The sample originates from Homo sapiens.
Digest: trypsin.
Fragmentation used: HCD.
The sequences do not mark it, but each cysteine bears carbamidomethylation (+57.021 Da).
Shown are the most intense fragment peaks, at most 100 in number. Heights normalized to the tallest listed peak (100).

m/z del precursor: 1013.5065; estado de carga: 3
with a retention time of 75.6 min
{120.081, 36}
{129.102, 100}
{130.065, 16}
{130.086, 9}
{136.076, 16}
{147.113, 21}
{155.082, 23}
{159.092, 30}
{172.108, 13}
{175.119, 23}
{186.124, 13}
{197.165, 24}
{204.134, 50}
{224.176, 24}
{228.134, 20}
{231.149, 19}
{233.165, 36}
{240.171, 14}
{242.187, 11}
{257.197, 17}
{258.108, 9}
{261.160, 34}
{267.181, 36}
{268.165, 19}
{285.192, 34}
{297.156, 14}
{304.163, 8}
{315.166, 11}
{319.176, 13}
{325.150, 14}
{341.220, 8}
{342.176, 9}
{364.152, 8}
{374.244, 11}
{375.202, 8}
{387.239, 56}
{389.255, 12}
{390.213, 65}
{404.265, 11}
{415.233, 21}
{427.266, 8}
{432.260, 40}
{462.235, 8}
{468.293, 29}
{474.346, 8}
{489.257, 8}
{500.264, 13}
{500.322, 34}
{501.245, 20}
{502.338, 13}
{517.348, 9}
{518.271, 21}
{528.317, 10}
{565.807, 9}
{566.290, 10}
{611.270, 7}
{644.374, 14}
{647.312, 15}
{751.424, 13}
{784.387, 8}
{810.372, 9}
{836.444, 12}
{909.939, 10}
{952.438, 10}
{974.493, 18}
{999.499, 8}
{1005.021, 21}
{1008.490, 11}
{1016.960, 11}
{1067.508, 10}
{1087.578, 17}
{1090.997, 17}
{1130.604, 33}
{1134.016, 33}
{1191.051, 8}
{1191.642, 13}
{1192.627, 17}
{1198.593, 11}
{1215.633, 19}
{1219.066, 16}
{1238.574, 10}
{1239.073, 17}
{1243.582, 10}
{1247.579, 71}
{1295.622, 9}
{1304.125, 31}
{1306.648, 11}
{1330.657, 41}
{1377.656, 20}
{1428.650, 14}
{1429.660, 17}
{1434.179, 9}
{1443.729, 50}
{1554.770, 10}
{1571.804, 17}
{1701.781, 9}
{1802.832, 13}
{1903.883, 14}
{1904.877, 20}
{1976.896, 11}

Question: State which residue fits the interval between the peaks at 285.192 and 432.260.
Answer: The distance between the peaks is 147.068, which fits the residue mass of phenylalanine (F), 147.068.

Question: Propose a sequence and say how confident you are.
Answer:
1) [+43.0058]-KLFIGGLSFETTEESLRNYYEQWGK: 0.99

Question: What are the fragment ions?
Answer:
ion	m/z
F immonium	120.081
y(1)-H2O	129.102
y(1)-NH3	130.086
Y immonium	136.076
y(1)	147.113
W immonium	159.092
b(1)	172.108
y(2)-H2O	186.124
y(2)	204.134
int. IGG	228.134
int. LF-CO	233.165
a(2)	257.197
int. EQ	258.108
int. LF	261.160
b(2)-H2O	267.181
b(2)-NH3	268.165
b(2)	285.192
int. GGLS	315.166
int. IGGL	341.220
int. SFE	364.152
int. LFI	374.244
int. FIGG	375.202
y(3)	390.213
a(3)	404.265
b(3)-NH3	415.233
b(3)	432.260
y(4)-H2O	500.264
y(4)-NH3	501.245
y(4)	518.271
b(4)-NH3	528.317
y(5)	647.312
y(6)	810.372
y(15)(2+)	952.438
y(16)(2+)	1016.960
y(18)(2+)	1134.016
y(20)(2+)	1219.066
y(21)-H2O(2+)	1238.574
y(21)-NH3(2+)	1239.073
y(9)	1243.582
y(21)(2+)	1247.579
y(22)-NH3(2+)	1295.622
y(22)(2+)	1304.125
y(23)(2+)	1377.656
y(24)(2+)	1434.179
y(13)	1701.781
y(14)	1802.832
y(15)	1903.883
y(15) isotope	1904.877

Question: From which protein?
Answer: Heterogeneous nuclear ribonucleoproteins A2/B1 (HNRNPA2B1, P22626), residues 22 to 46.

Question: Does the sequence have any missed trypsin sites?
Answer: Missed cleavage count: 2; located after K1 and R17.

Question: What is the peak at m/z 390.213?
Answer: m/z 390.213 corresponds to y(3), i.e. the last 3 residues (WGK), charge 1+.

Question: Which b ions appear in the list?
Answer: b1, b2 and b3.